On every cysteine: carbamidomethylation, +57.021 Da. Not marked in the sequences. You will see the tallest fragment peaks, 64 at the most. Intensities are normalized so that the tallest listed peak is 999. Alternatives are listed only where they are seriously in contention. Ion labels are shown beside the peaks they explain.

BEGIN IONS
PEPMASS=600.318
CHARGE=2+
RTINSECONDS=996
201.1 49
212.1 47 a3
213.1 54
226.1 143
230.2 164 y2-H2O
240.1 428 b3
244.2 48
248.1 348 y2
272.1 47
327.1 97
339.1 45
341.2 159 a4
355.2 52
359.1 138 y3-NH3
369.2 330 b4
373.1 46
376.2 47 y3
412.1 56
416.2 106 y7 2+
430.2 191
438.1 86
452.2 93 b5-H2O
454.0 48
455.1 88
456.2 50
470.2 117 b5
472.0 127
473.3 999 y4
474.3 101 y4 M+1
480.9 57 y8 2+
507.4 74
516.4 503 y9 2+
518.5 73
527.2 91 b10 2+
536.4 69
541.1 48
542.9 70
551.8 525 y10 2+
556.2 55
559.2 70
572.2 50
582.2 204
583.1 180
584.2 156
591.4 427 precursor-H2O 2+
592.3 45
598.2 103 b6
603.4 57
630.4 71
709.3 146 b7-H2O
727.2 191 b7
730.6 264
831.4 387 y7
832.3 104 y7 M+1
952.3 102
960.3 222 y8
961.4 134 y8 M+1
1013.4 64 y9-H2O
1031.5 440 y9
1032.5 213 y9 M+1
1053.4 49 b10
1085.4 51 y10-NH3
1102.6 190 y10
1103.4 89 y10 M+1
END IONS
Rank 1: PAAETKEPQTK - 0.99
Mods: none | Molecular formula: C51H86N14O19 | Cleavages seen: 10 of 10 | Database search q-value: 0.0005 | Protein: Stage VI sporulation protein D (spoVID, P37963) | Neutral mass: 1198.621 Da | Cleavage: one end was not made by the enzyme | Residues whose order the peaks leave open: none

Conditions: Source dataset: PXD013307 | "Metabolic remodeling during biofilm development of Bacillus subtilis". Sample species: Bacillus subtilis subsp. subtilis NCIB 3610 = ATCC 6051 = DSM 10. The sample: strain: NCIB 3610; material: pellicle biofilm cells; time: 32 h. The protein sample was treated with trypsin for digestion. Peptide fragmentation: HCD. Expect fragment mass errors of up to 0.5 m/z.